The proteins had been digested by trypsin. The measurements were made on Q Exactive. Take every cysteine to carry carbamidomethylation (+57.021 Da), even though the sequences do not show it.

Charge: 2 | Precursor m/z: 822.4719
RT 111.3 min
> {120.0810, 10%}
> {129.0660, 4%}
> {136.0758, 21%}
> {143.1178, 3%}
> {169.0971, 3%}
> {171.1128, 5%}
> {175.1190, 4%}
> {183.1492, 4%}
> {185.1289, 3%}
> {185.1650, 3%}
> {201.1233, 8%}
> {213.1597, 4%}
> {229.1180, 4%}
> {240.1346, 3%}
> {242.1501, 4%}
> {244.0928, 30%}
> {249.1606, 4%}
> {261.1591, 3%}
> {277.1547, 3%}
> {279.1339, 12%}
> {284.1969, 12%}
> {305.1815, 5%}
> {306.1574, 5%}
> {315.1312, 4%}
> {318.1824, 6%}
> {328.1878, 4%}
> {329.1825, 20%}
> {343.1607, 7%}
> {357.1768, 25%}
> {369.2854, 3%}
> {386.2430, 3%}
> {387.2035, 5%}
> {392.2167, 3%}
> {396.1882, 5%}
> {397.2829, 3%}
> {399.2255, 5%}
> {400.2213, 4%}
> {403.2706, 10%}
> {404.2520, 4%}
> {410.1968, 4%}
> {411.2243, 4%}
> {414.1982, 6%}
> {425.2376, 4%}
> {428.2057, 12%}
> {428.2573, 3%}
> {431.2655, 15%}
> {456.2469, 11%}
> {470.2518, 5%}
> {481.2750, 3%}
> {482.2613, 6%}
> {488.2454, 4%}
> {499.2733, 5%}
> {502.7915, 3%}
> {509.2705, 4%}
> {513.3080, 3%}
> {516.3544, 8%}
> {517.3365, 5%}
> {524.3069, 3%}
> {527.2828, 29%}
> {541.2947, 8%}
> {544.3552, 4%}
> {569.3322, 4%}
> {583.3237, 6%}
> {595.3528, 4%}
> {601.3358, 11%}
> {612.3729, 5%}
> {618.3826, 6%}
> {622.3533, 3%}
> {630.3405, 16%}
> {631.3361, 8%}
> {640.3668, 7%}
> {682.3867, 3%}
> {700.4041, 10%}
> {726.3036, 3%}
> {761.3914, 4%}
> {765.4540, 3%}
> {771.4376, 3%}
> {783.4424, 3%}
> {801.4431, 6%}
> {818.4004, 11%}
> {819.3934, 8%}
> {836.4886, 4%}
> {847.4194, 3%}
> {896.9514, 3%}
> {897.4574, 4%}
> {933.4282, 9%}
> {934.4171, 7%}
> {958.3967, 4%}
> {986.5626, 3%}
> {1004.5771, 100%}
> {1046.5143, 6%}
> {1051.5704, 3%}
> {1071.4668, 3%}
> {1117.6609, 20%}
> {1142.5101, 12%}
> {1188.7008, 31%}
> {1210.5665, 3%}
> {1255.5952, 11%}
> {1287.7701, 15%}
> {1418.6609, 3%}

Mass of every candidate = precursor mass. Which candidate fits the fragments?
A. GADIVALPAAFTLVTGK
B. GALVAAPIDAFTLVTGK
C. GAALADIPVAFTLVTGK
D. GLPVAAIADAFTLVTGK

A
Compare the matched b and y ions: 17 for A, 8 for B, 7 for C and 7 for D.

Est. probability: 0.99
Assigned peaks: 120.0810 [imm(F)], 129.0660 [b2], 143.1178 [internal VA-CO], 169.0971 [internal PA], 171.1128 [internal VA], 185.1289 [internal AL], 185.1650 [internal IV-CO], 201.1233 [internal VT], 213.1597 [internal IV], 229.1180 [internal DI], 240.1346 [internal PAA], 244.0928 [b3], 284.1969 [internal IVA], 305.1815 [y3], 328.1878 [internal DIV], 329.1825 [a4], 357.1768 [b4], 386.2430 [y4-H2O], 387.2035 [internal PAAF], 397.2829 [internal IVAL], 399.2255 [internal ADIV], 404.2520 [y4], 456.2469 [b5], 502.7915 [y10(2+)], 509.2705 [b6-H2O], 517.3365 [y5], 527.2828 [b6], 601.3358 [internal PAAFTL], 612.3729 [a7], 618.3826 [y6], 622.3533 [b7-H2O], 640.3668 [b7], 765.4540 [y7], 836.4886 [y8], 986.5626 [y10-H2O], 1004.5771 [y10], 1117.6609 [y11], 1188.7008 [y12], 1287.7701 [y13]